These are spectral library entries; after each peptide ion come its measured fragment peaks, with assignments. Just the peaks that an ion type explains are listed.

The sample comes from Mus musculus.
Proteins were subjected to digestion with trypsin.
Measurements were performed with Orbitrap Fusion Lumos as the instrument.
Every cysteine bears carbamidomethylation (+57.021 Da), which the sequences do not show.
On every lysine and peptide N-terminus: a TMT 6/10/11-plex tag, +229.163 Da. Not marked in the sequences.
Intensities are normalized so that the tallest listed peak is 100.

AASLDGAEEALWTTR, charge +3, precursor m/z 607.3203
<pre>
1. 158.093, 10 <y1-17>
2. 159.092, 29 <imm W>
3. 173.056, 6 <internal DG>
4. 173.092, 5 <internal AE-28>
5. 175.119, 37 <y1>
6. 201.087, 14 <internal AE>
7. 203.103, 4 <internal TT>
8. 229.119, 5 <internal LD>
9. 230.171, 23 <intact tag>
10. 231.098, 4 <internal EE-28>
11. 241.082, 17 <internal EE-18>
12. 244.094, 4 <internal DGA>
13. 258.109, 3 <internal GAE>
14. 259.093, 16 <internal EE>
15. 259.141, 10 <y2-17>
16. 272.176, 3 <internal LW-28>
17. 273.213, 10 <a1>
18. 273.638, 3 <y4-17^2>
19. 276.167, 14 <y2>
20. 288.135, 4 <internal WT>
21. 300.171, 4 <internal LW>
22. 301.208, 25 <b1>
23. 312.120, 4 <internal AEE-18>
24. 330.131, 6 <internal AEE>
25. 344.250, 4 <a2>
26. 360.189, 7 <y3-17>
27. 372.245, 24 <b2>
28. 377.215, 27 <y3>
29. 431.282, 6 <a3>
30. 441.267, 15 <b3-18>
31. 459.277, 53 <b3>
32. 544.367, 10 <a4>
33. 545.284, 5 <y4-18>
34. 546.268, 9 <y4-17>
35. 554.351, 8 <b4-18>
36. 563.295, 62 <y4>
37. 572.362, 34 <b4>
38. 676.379, 40 <y5>
39. 687.389, 56 <b5>
40. 726.400, 3 <b6-18>
41. 744.410, 100 <b6>
42. 747.416, 41 <y6>
43. 787.453, 18 <a7>
44. 797.438, 5 <b7-18>
45. 815.447, 50 <b7>
46. 858.448, 6 <y7-18>
47. 876.458, 26 <y7>
48. 916.495, 4 <a8>
49. 926.479, 5 <b8-18>
50. 944.490, 22 <b8>
51. 987.490, 7 <y8-18>
52. 1005.500, 17 <y8>
53. 1073.532, 10 <b9>
54. 1133.559, 3 <y10>
55. 1144.568, 6 <b10>
</pre>
Chance of being right: 99%

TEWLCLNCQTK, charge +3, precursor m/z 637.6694
<pre>
1. 133.043, 48 <imm C(cam)>
2. 159.092, 43 <imm W>
3. 228.135, 4 <internal LN>
4. 230.171, 69 <intact tag>
5. 246.128, 18 <internal LC-28>
6. 274.123, 7 <internal LC>
7. 275.082, 4 <internal NC>
8. 289.097, 4 <internal CQ>
9. 294.190, 4 <y3-18^2>
10. 303.224, 5 <a1>
11. 331.219, 14 <b1>
12. 376.277, 54 <y1>
13. 388.166, 3 <internal CLN>
14. 432.266, 10 <a2>
15. 442.251, 4 <b2-18>
16. 459.314, 7 <y2-18>
17. 460.261, 80 <b2>
18. 477.324, 70 <y2>
19. 587.374, 6 <y3-18>
20. 588.357, 16 <y3-17>
21. 605.383, 25 <y3>
22. 618.346, 28 <a3>
23. 628.331, 3 <b3-18>
24. 646.341, 100 <b3>
25. 731.430, 16 <a4>
26. 747.403, 3 <y4-18>
27. 748.387, 3 <y4-17>
28. 759.425, 67 <b4>
29. 765.414, 16 <y4>
30. 862.431, 9 <y5-17>
31. 879.457, 11 <y5>
32. 891.460, 17 <a5>
33. 919.455, 31 <b5>
34. 975.514, 3 <y6-17>
35. 992.537, 3 <y6>
36. 1004.545, 3 <a6>
37. 1032.540, 4 <b6>
38. 1146.583, 3 <b7>
39. 1147.585, 3 <b7 isotope>
</pre>
Chance of being right: 99%